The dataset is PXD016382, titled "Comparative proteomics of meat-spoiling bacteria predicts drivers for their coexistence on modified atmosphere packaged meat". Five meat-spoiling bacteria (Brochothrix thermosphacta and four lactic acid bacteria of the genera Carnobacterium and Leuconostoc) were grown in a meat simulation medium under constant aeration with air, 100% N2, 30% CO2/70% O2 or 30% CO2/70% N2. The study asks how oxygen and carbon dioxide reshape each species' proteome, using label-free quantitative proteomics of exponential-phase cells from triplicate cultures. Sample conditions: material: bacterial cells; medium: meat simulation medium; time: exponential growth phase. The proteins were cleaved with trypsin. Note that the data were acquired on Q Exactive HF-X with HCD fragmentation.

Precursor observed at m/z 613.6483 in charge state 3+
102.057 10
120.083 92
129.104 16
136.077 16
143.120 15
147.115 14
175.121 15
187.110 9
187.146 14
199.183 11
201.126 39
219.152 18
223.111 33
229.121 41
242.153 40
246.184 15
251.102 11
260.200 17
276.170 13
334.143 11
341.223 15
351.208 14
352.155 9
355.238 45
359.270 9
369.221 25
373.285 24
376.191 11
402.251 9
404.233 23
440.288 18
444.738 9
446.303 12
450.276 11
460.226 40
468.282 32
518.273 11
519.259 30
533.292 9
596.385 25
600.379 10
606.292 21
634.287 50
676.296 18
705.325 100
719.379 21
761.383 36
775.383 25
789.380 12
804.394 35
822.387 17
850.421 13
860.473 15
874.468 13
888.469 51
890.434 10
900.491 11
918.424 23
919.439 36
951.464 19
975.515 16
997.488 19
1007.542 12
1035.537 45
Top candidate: GDSYRPVIFVADDTQR
Match confidence: 99%
Mods: none; Formula: C80H123N23O27; Calculated mass: 1837.8959 Da; Precursor error: +14.8 ppm; Explained intensity: 38%; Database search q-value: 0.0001
Labelled peaks: 705.33 y6; 120.08 imm. F; 888.47 b8; 634.29 y5; 1035.54 b9; 804.39 y7; 519.26 y4; 775.38 b7; 404.23 y3; 951.46 y8; 136.08 imm. Y; 860.47 a8; 175.12 y1; 1007.54 a9; 518.27 b9^2; 444.74 b8^2